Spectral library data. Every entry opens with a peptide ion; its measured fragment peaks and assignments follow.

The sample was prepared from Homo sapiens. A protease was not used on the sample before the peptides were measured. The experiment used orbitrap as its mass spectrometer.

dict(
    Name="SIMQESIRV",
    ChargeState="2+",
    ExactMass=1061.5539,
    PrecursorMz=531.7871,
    productMz=[84.045, 84.081, 86.097, 89.061, 101.072, 104.054, 110.072, 112.087, 120.082, 132.102, 136.076, 149.075, 173.129, 173.152, 201.124, 249.161, 255.207, 257.198, 260.107, 274.188, 292.178, 307.635, 313.211, 329.643, 357.201, 365.161, 400.680, 405.261, 456.196, 474.305, 504.281, 603.348, 632.338, 684.294, 714.381, 731.407, 755.332, 763.378, 782.325, 862.448],
    int=[5, 9, 38, 4, 6, 28, 4, 7, 9, 4, 10, 8, 100, 5, 30, 4, 4, 13, 12, 7, 10, 9, 4, 7, 6, 12, 39, 8, 7, 19, 5, 41, 5, 7, 11, 48, 6, 8, 5, 56],
    assignment=["immonium E-H2O", "", "immonium L/I", "", "immonium Q", "immonium M", "", "immonium R-NH3", "", "", "", "", "a2", "", "b2", "", "", "", "internal MQ", "y2", "", "", "", "", "y6-H2O++", "", "", "", "", "y4", "", "y5", "", "", "y6-NH3", "y6", "", "", "", "y7"]
)
Reliability: 99%

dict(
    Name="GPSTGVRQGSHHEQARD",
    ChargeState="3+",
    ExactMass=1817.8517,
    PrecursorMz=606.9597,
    productMz=[127.084, 129.103, 133.061, 155.082, 227.067, 378.175, 414.234, 489.242, 518.766, 562.610, 568.617, 570.092, 587.296, 587.951, 588.806, 600.267, 604.973, 618.286, 624.827, 681.341, 710.340, 738.856, 739.347, 755.347, 775.382, 780.377, 780.866, 789.380, 823.896, 824.381, 832.894, 840.438, 899.464, 927.447, 1036.504, 1064.534, 1531.746, 1730.073, 1782.822, 1800.831],
    int=[30, 48, 9, 15, 7, 46, 10, 24, 9, 7, 16, 7, 14, 22, 12, 7, 7, 45, 13, 7, 7, 28, 7, 34, 17, 7, 8, 39, 8, 18, 100, 7, 6, 10, 16, 23, 14, 7, 26, 44],
    assignment=["", "", "", "b2", "", "y6++", "", "y4", "", "", "", "", "", "y16+++", "", "y5-H2O", "", "y5", "", "", "y12++", "y13++", "", "y6", "", "y14-H2O++", "y14-NH3++", "y14++", "y15-H2O++", "y15-NH3++", "y15++", "b9", "", "", "", "b11", "", "", "", ""]
)
Reliability: 99%

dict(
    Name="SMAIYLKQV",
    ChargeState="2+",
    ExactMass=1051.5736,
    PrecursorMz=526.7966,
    productMz=[84.081, 86.097, 101.072, 110.072, 118.087, 120.081, 129.103, 136.076, 143.082, 155.119, 157.134, 166.087, 185.129, 191.085, 199.181, 219.080, 228.135, 229.119, 242.187, 246.146, 249.160, 277.155, 279.138, 285.157, 290.118, 348.193, 374.241, 405.251, 438.272, 461.274, 470.268, 494.712, 498.343, 509.310, 522.331, 533.308, 586.329, 650.387, 685.392, 717.433],
    int=[34, 65, 9, 8, 8, 36, 71, 39, 100, 20, 24, 25, 10, 84, 8, 65, 15, 14, 19, 13, 18, 19, 10, 9, 57, 37, 33, 8, 11, 8, 11, 8, 18, 8, 10, 21, 15, 22, 9, 13],
    assignment=["immonium K-NH3", "immonium L/I", "immonium Q", "", "y1", "", "", "immonium Y", "", "", "", "", "", "a2", "", "b2", "y2-H2O", "y2-NH3", "", "y2", "", "", "", "", "b3", "internal AIY", "y3", "internal YLK", "", "internal AIYL", "", "", "", "", "", "internal YLKQ", "", "y5", "", ""]
)
Reliability: 99%

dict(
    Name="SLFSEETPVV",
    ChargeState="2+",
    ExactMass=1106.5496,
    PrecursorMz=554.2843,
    productMz=[86.097, 118.087, 120.081, 136.076, 169.134, 173.129, 182.082, 184.074, 187.109, 197.129, 199.181, 201.124, 213.338, 217.079, 217.155, 233.166, 235.109, 279.207, 292.165, 314.208, 346.127, 348.191, 360.145, 415.256, 429.162, 435.227, 447.178, 546.256, 558.219, 576.234, 594.243, 629.285, 647.289, 673.289, 675.301, 680.333, 693.311, 758.337, 776.351, 794.356],
    int=[53, 70, 48, 19, 45, 100, 9, 7, 8, 45, 9, 46, 11, 9, 13, 7, 7, 9, 7, 45, 16, 11, 7, 8, 12, 7, 10, 10, 7, 15, 9, 7, 7, 7, 9, 16, 9, 10, 32, 11],
    assignment=["immonium L/I", "y1", "immonium F", "", "internal PV-CO", "a2", "", "", "", "internal PV", "", "b2", "", "", "y2", "", "internal FS", "", "", "y3", "internal SEE", "b3", "", "y4", "", "b4", "", "b5-H2O", "", "", "", "", "", "", "b6-H2O", "", "b6", "", "b7-H2O", "b7"]
)
Reliability: 99%

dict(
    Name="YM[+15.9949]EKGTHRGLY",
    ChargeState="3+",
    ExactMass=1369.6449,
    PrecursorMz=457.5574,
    productMz=[119.050, 129.103, 136.076, 147.044, 166.054, 173.129, 182.082, 183.114, 201.124, 204.049, 229.119, 230.082, 247.109, 265.119, 293.114, 294.148, 325.213, 329.102, 373.177, 399.169, 430.674, 431.217, 436.225, 463.196, 466.260, 521.781, 553.736, 572.300, 581.296, 585.731, 603.259, 604.300, 645.347, 686.295, 797.326, 803.416, 989.385, 1060.549, 1189.589, 1288.628],
    int=[6, 19, 100, 5, 6, 79, 10, 6, 8, 6, 10, 10, 5, 18, 7, 4, 5, 8, 8, 7, 5, 5, 7, 8, 11, 8, 7, 19, 5, 7, 6, 13, 6, 7, 5, 16, 12, 11, 8, 5],
    assignment=["", "", "immonium Y", "", "", "", "y1", "", "", "", "", "", "b2-CH4SO", "", "", "", "", "", "", "", "", "", "prec-CH4SO+++", "", "y8++", "y9-H2O++", "", "y10-CH4SO++", "", "", "", "y10++", "y5", "", "", "y7", "", "y9", "b10", ""]
)
Reliability: 99%